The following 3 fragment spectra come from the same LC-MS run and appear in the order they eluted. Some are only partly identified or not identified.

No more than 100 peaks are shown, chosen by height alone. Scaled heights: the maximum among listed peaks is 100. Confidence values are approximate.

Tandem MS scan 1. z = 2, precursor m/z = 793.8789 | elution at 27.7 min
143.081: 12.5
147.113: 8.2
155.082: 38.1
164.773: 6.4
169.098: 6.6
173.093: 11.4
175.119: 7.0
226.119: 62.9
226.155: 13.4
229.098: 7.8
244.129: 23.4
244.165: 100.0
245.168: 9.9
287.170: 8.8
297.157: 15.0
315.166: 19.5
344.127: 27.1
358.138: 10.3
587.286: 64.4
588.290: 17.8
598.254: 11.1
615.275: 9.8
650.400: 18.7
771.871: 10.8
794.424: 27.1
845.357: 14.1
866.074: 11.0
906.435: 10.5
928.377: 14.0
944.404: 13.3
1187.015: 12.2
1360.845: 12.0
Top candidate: ATAAASGLNQDPMDPK (strong, 90%)
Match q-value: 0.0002
Interpreted peaks: 143.081: int AA; 147.113: y1; 155.082: b2-H2O; 173.093: b2; 226.119: b3-H2O; 226.155: y2-H2O; 229.098: int PM; 244.129: b3; 244.165: y2; 245.168: y2 isotope; 287.170: a4; 297.157: b4-H2O; 315.166: b4; 344.127: int DPM; 358.138: int NQD; 587.286: y5; 588.290: y5 isotope; 944.404: y8

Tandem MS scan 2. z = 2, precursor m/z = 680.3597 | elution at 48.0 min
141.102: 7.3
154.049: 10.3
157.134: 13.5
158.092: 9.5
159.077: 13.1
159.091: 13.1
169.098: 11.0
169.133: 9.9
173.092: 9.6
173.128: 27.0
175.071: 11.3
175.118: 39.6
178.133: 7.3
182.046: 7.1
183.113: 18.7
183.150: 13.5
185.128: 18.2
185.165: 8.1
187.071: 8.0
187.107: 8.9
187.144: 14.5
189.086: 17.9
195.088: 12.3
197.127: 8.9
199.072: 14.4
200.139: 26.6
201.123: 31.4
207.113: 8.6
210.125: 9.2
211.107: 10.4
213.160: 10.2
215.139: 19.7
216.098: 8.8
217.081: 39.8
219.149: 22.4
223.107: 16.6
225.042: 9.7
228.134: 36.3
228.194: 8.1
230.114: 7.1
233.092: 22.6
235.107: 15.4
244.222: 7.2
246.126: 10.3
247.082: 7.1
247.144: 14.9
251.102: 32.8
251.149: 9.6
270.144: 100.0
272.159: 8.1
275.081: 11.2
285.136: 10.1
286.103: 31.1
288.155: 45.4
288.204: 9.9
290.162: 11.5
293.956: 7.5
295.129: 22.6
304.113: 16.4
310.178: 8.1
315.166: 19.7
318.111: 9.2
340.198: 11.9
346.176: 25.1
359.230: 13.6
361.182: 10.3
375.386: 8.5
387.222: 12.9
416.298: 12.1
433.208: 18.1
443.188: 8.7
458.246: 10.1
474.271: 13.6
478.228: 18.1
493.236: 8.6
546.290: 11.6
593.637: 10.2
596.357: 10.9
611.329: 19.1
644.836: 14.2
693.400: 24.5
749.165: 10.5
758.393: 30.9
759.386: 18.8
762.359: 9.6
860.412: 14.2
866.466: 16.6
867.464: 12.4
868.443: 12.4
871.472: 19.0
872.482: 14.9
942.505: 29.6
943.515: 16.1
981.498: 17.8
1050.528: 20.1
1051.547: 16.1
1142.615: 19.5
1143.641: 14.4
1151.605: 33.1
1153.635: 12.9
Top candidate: SESLALFHLGER picked at isotope +1 (very strong, 99%)
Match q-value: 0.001
Interpreted peaks: 158.092: y1-NH3; 175.118: y1; 189.086: a2; 199.072: b2-H2O; 217.081: b2; 286.103: b3-H2O; 304.113: b3; 361.182: y3; 474.271: y4; 611.329: y5; 758.393: y6; 871.472: y7; 872.482: y7 isotope; 942.505: y8; 943.515: y8 isotope; 1142.615: y10

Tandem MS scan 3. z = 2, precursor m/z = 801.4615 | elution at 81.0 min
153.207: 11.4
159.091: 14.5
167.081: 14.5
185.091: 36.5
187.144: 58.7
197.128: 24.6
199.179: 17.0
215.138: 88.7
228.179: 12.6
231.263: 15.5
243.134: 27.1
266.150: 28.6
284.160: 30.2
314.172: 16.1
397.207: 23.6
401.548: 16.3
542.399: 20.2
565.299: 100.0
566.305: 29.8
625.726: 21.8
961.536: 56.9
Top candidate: TLIEALPSVLPSFSK (weak, 60%)
Interpreted peaks: 167.081: int PS-H2O; 185.091: int PS; 187.144: a2; 197.128: b2-H2O; 215.138: b2; 243.134: int IE; 266.150: int PSV-H2O; 284.160: int PSV; 314.172: int IEA; 565.299: y5; 566.305: y5 isotope; 961.536: y9

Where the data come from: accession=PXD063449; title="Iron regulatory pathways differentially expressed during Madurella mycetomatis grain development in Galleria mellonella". The sample is from Madurella mycetomatis. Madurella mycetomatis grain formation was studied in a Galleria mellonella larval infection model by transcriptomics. The sample: strain: MM55; material: mycelia; treatment: iron limitation; time: 7 days; medium: iron-deplete yeast nitrogen base with glucose and glutamine, pH 6.5; extract: SDS lysate, FASP tryptic digest. The digesting enzyme was trypsin. For these measurements the instrument was Q Exactive and fragmentation was done by HCD.